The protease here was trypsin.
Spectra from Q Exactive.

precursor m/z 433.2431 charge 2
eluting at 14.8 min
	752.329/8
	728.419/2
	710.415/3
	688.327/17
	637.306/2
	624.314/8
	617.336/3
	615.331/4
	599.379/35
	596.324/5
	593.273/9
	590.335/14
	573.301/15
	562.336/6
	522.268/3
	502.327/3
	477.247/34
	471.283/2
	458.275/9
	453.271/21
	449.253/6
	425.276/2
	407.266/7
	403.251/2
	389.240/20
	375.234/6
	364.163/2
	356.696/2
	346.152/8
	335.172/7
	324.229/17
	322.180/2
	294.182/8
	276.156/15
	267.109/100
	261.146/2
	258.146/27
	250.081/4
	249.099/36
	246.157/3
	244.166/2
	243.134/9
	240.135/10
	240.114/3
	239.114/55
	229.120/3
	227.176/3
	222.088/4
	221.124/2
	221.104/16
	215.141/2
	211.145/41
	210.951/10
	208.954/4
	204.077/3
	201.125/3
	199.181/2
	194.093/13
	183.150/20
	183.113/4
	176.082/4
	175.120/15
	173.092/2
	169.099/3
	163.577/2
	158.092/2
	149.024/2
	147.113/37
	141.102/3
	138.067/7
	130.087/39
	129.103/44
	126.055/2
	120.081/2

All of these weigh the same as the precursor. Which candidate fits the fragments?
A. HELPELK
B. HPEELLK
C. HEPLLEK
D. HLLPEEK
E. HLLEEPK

Option C, HEPLLEK. The matched b and y ions number 6 for A, 4 for B, 10 for C, 5 for D and 4 for E.

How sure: 0.99
Peaks accounted for: y1-18 (129.103); y1-17 (130.087); y1 (147.113); internal-PL-28 (183.150); internal-LL-28 (199.181); internal-PL (211.145); internal-LE-28 (215.141); internal-LL (227.176); a2 (239.114); internal-LE (243.134); b2-18 (249.099); y2-18 (258.146); b2 (267.109); y2 (276.156); internal-PLL (324.229); b3-18 (346.152); b3 (364.163); y3 (389.240); a4 (449.253); internal-EPLL (453.271); b4 (477.247); y4 (502.327); a5 (562.336); b5 (590.335); y5 (599.379); y6-18 (710.415); y6 (728.419)